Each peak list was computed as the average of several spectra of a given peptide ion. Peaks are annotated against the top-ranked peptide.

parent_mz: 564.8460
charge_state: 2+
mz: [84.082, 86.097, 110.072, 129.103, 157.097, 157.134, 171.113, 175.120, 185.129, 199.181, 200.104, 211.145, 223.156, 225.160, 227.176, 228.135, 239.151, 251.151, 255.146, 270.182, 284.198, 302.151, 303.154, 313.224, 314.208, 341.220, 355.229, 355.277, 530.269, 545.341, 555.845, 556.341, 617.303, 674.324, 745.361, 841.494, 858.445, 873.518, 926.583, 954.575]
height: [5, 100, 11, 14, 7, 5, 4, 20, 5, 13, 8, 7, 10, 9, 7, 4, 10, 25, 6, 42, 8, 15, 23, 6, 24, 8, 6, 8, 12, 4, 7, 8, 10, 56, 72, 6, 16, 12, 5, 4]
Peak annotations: Imm-L/I 86.097, y1 175.120, b2-NH3 239.151, ILS internal 314.208, y5 545.341, prec-H2O++ 555.845, prec-NH3++ 556.341, b8 841.494, y8 873.518, a9 926.583, b9 954.575
Potential peptides:
1) VRSQILSGIR, probability 90%
Elemental formula: C48H89N17O14; Share of listed intensity explained: 32%; Bond coverage: 4 of 9; Source protein: Lysine--tRNA ligase (lysS, P0A8N3)

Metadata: The sample material stems from Escherichia coli. Precursor fragmentation: HCD.